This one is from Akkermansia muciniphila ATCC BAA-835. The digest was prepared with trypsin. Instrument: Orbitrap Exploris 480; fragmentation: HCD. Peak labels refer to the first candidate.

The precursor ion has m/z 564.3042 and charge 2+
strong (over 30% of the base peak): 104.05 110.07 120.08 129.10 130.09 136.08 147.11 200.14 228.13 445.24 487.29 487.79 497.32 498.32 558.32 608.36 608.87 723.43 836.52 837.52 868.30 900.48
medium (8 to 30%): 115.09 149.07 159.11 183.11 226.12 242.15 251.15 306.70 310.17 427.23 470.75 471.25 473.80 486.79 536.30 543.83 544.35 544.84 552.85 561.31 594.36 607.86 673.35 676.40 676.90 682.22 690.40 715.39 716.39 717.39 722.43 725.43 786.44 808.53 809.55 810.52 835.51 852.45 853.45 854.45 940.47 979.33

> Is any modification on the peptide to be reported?
Negative.

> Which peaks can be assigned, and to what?
129.10 y1-H2O, 200.14 a2, 445.24 y4, 147.11 y1, 130.09 y1-NH3, 900.48 y8, 558.32 y5, 228.13 b2, 673.35 y6, 427.23 y4-H2O, 786.44 y7

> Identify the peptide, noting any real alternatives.
NLNLDLPSNK
Confidence: highly likely
Next best: nothing close